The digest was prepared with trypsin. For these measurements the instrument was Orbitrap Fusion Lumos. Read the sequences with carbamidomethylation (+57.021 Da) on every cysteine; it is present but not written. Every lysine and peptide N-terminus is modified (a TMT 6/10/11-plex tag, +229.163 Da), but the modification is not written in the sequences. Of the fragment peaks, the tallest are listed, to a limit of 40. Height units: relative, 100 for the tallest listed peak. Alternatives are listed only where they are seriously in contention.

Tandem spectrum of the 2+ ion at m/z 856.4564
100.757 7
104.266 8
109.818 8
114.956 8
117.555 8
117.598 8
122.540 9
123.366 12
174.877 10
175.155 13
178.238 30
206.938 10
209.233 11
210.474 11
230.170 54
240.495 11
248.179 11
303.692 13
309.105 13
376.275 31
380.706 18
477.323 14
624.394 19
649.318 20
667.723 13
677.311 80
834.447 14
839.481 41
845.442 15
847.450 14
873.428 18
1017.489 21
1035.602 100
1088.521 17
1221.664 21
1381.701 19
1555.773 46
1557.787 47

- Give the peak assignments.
  * 1035.60 = y8
* 677.31 = b4
* 230.17 = tag ion
* 839.48 = y6
* 376.28 = y1
* 1221.66 = y10
* 1017.49 = b8
* 649.32 = a4
* 624.39 = y3
* 1381.70 = y11
* 873.43 = b6
* 1088.52 = b9
* 845.44 = a6
* 847.45 = parent-H2O(2+)
* 477.32 = y2

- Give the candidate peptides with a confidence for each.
  TCGEPVGSAFTK [near certain]

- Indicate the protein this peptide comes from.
  CN hydrolase domain-containing protein (VNN1, A0ABI7XBF9), residues 452 to 463.

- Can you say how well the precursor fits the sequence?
  The theoretical value, m/z 856.4581, yields a relative error of -2.0 ppm.

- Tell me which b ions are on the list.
  b4, b6, b8 and b9.